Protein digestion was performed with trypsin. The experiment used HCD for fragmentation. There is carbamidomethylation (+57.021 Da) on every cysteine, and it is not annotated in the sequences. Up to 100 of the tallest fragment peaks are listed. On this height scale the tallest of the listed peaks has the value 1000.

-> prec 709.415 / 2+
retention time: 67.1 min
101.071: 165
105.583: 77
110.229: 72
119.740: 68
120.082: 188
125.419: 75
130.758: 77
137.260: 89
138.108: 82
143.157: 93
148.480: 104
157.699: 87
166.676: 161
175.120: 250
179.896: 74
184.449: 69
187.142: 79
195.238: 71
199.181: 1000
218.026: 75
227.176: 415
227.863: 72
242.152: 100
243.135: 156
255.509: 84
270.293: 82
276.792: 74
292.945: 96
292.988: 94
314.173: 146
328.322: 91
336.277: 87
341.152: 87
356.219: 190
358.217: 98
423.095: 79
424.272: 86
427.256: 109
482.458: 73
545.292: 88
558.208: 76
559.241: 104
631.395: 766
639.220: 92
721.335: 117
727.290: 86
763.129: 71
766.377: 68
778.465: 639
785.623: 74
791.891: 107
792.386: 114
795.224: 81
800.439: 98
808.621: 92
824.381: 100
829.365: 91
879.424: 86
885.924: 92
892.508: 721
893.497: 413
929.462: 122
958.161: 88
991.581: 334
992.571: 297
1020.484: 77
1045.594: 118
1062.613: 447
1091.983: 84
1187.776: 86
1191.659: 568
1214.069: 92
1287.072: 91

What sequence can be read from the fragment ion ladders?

Taking the precursor at m/z 709.415 with its charge of 2+, we get a neutral mass of 1416.815 Da.

y ladder, read from the C-terminal end, beginning with water plus a proton (19.018):
y1 175.120: +156.102 = R
y 631.395: +456.275 = a gap, left open
y 778.465: +147.070 = F
y 892.508: +114.043 = N
y 991.581: +99.073 = V
y 1062.613: +71.032 = A
y 1191.659: +129.046 = maybe E
Mass difference, last y ion to MH+: 226.16 = maybe L/I + L/I

Starting from a proton (1.007), the b series reads from the N-terminus:
b2 227.176: +226.169 = maybe L/I + L/I
b3 356.219: +129.043 = maybe E
b4 427.256: +71.037 = A

Partial sequence: {226.169}{129.043}AVNF{456.275}R.

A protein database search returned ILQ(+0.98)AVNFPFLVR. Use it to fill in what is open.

226.169 Da is IL, whose residues add up to 226.168.
129.043 Da is Q(+0.98), whose residues add up to 129.043.
456.275 Da is PFLV, whose residues add up to 456.274.
Calculated mass 1416.813 Da; observed 1416.815 Da.

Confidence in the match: high, 99%
Interpreted peaks: imm. F at 120.08; y1 at 175.12; a2 at 199.18; b2 at 227.18; int. LQ(+0.98) at 243.14; int. LQ(+0.98)A at 314.17; b3 at 356.22; int. PFL at 358.22; b4 at 427.26; y5 at 631.40; y6 at 778.47; y7 at 892.51; y8 at 991.58; y9-17 at 1045.59; y9 at 1062.61; y10 at 1191.66